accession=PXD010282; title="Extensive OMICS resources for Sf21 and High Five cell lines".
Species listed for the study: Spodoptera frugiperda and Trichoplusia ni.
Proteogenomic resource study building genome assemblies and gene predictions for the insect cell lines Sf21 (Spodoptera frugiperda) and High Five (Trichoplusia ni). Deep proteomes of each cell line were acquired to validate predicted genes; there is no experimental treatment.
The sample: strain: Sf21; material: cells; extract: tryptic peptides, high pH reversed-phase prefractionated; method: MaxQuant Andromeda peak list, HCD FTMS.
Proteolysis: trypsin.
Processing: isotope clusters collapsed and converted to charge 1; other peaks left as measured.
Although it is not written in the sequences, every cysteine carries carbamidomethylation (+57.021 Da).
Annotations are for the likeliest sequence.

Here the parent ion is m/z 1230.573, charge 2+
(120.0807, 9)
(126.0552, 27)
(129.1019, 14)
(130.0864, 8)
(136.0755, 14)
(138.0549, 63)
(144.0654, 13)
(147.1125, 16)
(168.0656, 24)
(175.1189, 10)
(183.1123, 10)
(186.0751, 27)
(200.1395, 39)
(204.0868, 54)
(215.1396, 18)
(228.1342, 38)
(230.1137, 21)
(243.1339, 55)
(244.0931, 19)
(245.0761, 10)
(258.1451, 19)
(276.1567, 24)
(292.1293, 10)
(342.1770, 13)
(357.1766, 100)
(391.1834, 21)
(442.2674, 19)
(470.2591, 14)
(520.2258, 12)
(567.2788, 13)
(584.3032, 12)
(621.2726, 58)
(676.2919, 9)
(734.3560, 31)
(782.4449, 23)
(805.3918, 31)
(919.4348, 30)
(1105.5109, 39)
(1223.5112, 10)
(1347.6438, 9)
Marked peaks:
| m/z | ion |
|---|---|
| 357.1766 | b3 |
| 621.2726 | y5 |
| 243.1339 | b2 |
| 200.1395 | internal NI-28 |
| 1105.5109 | y9 |
| 228.1342 | internal NI |
| 734.3560 | y6 |
| 805.3918 | y7 |
| 919.4348 | y8 |
| 276.1567 | y2 |
| 391.1834 | y3 |
| 442.2674 | a4 |
| 244.0931 | internal EN |
| 258.1451 | y2-18 |
| 215.1396 | a2 |
| 147.1125 | y1 |
| 470.2591 | b4 |
| 129.1019 | y1-18 |
| 567.2788 | b5-17 |
| 342.1770 | internal NIN |
| 520.2258 | y4 |
| 584.3032 | b5 |
| 245.0761 | internal DE |
| 1347.6438 | y11 |
| 130.0864 | y1-17 |
Putative peptide: IENINLDDADEIWNALTEDEK
Estimated probability: 0.99
Modifications: none
Formula: C105H162N26O42
Bonds covered: 14 of 20
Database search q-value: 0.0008
Observed mass: 2459.131 Da